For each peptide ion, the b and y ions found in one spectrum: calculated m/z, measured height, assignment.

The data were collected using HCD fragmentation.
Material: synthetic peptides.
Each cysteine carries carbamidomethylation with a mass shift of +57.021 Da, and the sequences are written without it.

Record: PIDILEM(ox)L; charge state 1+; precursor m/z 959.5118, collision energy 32
211.144 110 b2
279.137 140 y2
326.171 999 b3
408.180 60 y3
439.255 649 b4
521.264 50 y4
552.339 160 b5
634.348 10 y5
681.382 180 b6
828.417 40 b7

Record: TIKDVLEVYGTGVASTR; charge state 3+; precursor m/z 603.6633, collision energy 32
175.119 110 y1
215.139 110 b2
267.156 20 y5²⁺
276.167 50 y2
335.710 20 b6²⁺
346.190 40 y7²⁺
363.199 230 y3
400.232 110 b7²⁺
434.236 659 y4
449.766 40 b8²⁺
456.233 10 y9²⁺
458.261 70 b4
533.304 270 y5
557.329 170 b5
570.288 10 y11²⁺
590.326 729 y6
670.413 120 b6
691.373 380 y7
748.395 999 y8
767.412 20 b15²⁺
797.925 10 y15²⁺
799.456 480 b7
898.524 340 b8
911.458 380 y9
1010.527 40 y10
1061.588 30 b9
1118.609 20 b10

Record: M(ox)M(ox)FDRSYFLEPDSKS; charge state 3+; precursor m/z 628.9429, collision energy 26
106.050 33 y1
234.145 87 y2
267.132 217 y5²⁺
295.078 119 b2
321.177 326 y3
331.653 11 y6²⁺
357.141 22 b5²⁺
388.195 43 y7²⁺
400.657 76 b6²⁺
436.204 65 y4
442.146 22 b3
461.729 43 y8²⁺
482.189 250 b7²⁺
533.257 999 y5
555.723 554 b8²⁺
612.265 282 b9²⁺
662.299 261 y6
664.828 33 y11²⁺
676.786 402 b10²⁺
722.341 76 y12²⁺
775.383 239 y7
782.826 33 b12²⁺
795.875 293 y13²⁺
800.307 43 b6
869.393 65 y14²⁺
922.452 119 y8
963.370 174 b7
1110.438 195 b8
1223.522 76 b9
1352.565 98 b10

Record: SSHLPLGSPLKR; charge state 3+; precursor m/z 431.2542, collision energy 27
175.071 78 b2
175.119 156 y1
257.179 895 y4²⁺
261.637 91 b5²⁺
300.695 234 y5²⁺
303.214 130 y2
312.130 493 b3
329.206 91 y6²⁺
385.748 52 y7²⁺
390.206 13 b8²⁺
416.298 221 y3
425.214 246 b4
434.274 843 y8²⁺
490.816 350 y9²⁺
513.351 999 y4
522.267 169 b5
559.346 78 y10²⁺
600.383 143 y5
635.351 65 b6
657.404 649 y6
692.373 182 b7
770.488 117 y7
779.405 91 b8
867.541 182 y8

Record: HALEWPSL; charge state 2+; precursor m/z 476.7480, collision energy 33
110.071 340 imm(H)
132.102 849 y1
209.103 480 b2
219.134 769 y2
316.187 320 y3
319.158 110 b5²⁺
322.187 230 b3
451.230 859 b4
637.309 999 b5

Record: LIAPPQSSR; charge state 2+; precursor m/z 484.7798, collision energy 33
175.119 20 y1
227.175 420 b2
287.651 180 y5²⁺
298.213 60 b3
336.177 999 y6²⁺
349.183 30 y3
371.696 50 y7²⁺
477.242 40 y4
574.294 549 y5
671.347 739 y6
742.384 969 y7
855.468 40 y8

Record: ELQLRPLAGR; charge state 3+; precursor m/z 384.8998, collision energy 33
175.119 180 y1
232.140 80 y2
257.161 150 y5²⁺
303.178 300 y3
335.211 420 y6²⁺
391.753 919 y7²⁺
416.262 150 y4
455.783 999 y8²⁺
512.325 130 y9²⁺
513.314 869 y5
737.430 40 b6

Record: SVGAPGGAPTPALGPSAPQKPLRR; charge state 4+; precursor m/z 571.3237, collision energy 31
175.119 80 y1
187.108 240 b2
244.129 460 b3
315.166 210 b4
383.900 160 y10³⁺
402.907 50 y11³⁺
440.602 20 y12³⁺
447.785 90 y7²⁺
483.304 50 y8²⁺
496.632 320 y14³⁺
526.262 20 b7
526.820 100 y9²⁺
541.357 20 y4
562.665 20 y16³⁺
575.346 679 y10²⁺
597.299 100 b8
603.857 999 y11²⁺
656.709 360 y20³⁺
660.399 430 y12²⁺
695.917 190 y13²⁺
744.444 589 y14²⁺
794.968 50 y15²⁺
795.400 80 b10
843.494 480 y16²⁺
879.013 20 y17²⁺
894.563 10 y7
907.523 50 y18²⁺
936.034 110 y19²⁺
963.489 70 b12

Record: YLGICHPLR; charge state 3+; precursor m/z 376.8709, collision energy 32
175.119 280 y1
193.132 30 y3²⁺
261.661 130 y4²⁺
277.155 40 b2
288.203 60 y2
334.176 10 b3
341.676 310 y5²⁺
385.256 999 y3
398.218 60 y6²⁺
426.729 240 y7²⁺
483.271 60 y8²⁺
522.315 430 y4
682.345 579 y5
795.429 30 y6
852.451 80 y7

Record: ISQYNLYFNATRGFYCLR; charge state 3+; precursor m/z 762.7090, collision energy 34
175.119 200 y1
201.123 80 b2
288.203 30 y2
329.182 40 b3
448.234 20 y3
492.245 20 b4
536.771 30 y8²⁺
572.290 60 y9²⁺
606.288 30 b5
611.297 30 y4
629.311 140 y10²⁺
702.846 430 y11²⁺
719.372 10 b6
758.365 20 y5
784.377 839 y12²⁺
815.387 120 y6
840.919 450 y13²⁺
897.941 909 y14²⁺
979.473 999 y15²⁺
1043.502 310 y16²⁺
1056.504 20 b17²⁺
1087.018 599 y17²⁺
1143.547 10 b9

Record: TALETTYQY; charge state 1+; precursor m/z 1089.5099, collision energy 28
173.092 323 b2
286.176 599 b3
310.140 830 y2
415.219 999 b4
473.203 369 y3
516.266 553 b5
574.251 138 y4
617.314 599 b6
675.298 261 y5
780.377 430 b7
804.341 61 y6
908.436 307 b8